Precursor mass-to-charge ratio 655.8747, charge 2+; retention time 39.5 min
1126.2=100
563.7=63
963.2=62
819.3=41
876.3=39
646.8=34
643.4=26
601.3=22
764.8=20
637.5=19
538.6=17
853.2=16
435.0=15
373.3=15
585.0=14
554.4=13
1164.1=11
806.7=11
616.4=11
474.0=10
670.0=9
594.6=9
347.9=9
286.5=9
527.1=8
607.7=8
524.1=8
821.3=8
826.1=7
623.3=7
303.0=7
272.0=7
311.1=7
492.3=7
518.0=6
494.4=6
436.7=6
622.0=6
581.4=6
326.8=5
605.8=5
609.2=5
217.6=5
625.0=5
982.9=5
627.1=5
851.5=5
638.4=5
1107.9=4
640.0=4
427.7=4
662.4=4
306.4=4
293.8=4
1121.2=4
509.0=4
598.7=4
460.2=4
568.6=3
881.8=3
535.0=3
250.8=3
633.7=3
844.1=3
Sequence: IAYSGPVYSLLK
ID confidence: 0.99
Theoretical neutral mass: 1309.7282 Da
Share of listed intensity explained: 50%
Cleavages seen: 7 of 11
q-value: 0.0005
Order not shown by the fragments: I1-A2, P6-V7, L10-K12
Peak labels: b3+ (347.9); y3+ (373.3); b4+ (435.0); y4+ (460.2); b5-H2O+ (474.0); y10++ (563.7); y5+ (623.3); prec-H2O++ (646.8); y7+ (819.3); y8+ (876.3); y9+ (963.2); y10+ (1126.2)

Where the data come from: Source organism: Trichococcus patagoniensis. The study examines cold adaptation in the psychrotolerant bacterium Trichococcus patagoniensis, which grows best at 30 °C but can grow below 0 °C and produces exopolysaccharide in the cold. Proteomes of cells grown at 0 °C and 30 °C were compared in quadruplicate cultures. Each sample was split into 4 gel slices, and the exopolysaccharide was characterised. The digest was prepared with trypsin. Spectra were recorded on LTQ Orbitrap using CID fragmentation. Expect fragment mass errors of up to 0.5 m/z.